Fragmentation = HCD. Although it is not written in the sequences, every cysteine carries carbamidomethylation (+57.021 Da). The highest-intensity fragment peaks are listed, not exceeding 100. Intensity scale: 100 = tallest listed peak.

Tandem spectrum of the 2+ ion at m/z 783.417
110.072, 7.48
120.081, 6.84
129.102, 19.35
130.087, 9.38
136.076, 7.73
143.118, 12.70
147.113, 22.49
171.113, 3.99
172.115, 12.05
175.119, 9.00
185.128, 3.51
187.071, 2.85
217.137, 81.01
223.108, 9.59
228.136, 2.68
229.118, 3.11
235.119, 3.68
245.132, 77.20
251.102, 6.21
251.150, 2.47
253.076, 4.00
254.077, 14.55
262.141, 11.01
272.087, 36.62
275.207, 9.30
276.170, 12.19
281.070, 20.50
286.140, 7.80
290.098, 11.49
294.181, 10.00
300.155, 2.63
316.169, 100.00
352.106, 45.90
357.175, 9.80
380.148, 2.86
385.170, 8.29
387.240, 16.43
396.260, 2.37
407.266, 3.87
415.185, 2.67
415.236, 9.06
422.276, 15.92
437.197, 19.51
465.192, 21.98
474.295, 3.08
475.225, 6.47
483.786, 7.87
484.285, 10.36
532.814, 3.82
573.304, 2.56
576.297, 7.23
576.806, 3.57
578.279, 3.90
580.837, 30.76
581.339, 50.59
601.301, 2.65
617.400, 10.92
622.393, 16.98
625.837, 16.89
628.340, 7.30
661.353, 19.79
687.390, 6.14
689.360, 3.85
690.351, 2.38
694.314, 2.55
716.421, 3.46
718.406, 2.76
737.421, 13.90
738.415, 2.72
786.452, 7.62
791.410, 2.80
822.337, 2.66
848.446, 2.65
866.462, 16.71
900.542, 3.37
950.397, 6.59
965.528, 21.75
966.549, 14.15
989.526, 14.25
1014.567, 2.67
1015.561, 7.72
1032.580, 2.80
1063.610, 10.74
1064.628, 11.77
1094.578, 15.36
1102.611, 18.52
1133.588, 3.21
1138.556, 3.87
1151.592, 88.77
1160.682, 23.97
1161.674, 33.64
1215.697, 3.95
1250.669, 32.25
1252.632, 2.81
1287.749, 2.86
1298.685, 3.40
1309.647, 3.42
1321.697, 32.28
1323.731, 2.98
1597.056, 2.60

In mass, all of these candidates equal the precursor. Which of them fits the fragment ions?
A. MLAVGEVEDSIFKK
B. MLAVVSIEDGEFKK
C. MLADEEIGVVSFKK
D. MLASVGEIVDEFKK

A, namely MLAVGEVEDSIFKK. The b and y ions that match come to 18 for A, 12 for B, 9 for C and 9 for D.

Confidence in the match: almost certain
Ion assignments: 147.113: y1 | 275.207: y2 | 422.276: y3 | 622.393: y5 | 737.421: y6 | 866.462: y7 | 965.528: y8 | 1094.578: y9 | 1151.592: y10 | 576.297: y10^2 | 1250.669: y11 | 625.837: y11^2 | 1321.697: y12 | 661.353: y12^2 | 245.132: b2 | 316.169: b3 | 415.236: b4 | 601.301: b6 | 129.102: y1-H2O | 130.087: y1-NH3 | 848.446: y7-H2O | 1133.588: y10-H2O | 217.137: a2 | 387.240: a4 | 573.304: a6 | 143.118: int(AV-CO) | 171.113: int(AV) | 185.128: int(LA) | 187.071: int(GE) | 228.136: int(AVG) | 229.118: int(EV) | 276.170: int(FK) | 286.140: int(VGE) | 357.175: int(AVGE) | 415.185: int(GEVE) | 120.081: Imm-F